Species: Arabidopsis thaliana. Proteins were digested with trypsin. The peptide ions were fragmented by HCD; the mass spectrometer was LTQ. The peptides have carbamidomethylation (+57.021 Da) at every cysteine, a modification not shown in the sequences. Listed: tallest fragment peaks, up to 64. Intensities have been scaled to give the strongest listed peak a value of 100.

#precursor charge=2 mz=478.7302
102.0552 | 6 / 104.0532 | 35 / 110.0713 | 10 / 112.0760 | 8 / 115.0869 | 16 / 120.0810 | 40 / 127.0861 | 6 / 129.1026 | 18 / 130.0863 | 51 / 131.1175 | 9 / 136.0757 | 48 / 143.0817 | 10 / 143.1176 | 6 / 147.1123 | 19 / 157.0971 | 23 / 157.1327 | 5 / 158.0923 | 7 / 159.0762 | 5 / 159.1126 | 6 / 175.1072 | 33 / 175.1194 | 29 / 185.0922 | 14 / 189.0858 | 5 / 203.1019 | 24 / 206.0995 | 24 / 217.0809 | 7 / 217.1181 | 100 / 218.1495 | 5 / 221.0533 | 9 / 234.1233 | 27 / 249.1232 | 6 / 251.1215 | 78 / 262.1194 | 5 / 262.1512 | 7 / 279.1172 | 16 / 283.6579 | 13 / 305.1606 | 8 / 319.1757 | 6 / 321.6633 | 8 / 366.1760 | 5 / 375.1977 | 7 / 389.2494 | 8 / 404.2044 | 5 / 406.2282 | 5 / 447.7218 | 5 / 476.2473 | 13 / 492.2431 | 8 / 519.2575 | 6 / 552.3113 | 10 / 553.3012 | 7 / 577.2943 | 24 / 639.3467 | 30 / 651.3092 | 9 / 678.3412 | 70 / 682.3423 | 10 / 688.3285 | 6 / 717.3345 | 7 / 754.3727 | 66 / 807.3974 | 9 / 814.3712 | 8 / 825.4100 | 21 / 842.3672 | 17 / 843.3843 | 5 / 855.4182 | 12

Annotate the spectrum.
175.1194 (y1 +R), 375.1977 (y3 +AE), 476.2473 (y4 +T), 577.2943 (y5 +T), 678.3412 (y6 +T), 825.4100 (y7 +F), 279.1172 (b2 +MF), 158.0923 (y1-NH3), 807.3974 (y7-H2O), 404.2044 (y7-H2O++), 251.1215 (a2), 102.0552 (imm. E), 104.0532 (imm. M), 120.0810 (imm. F)

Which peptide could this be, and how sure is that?
MFTTTAER
Probability correct: 99%
Runners-up: none close

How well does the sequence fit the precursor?
The mass error is +2.6 ppm, as the calculated m/z is 478.7289.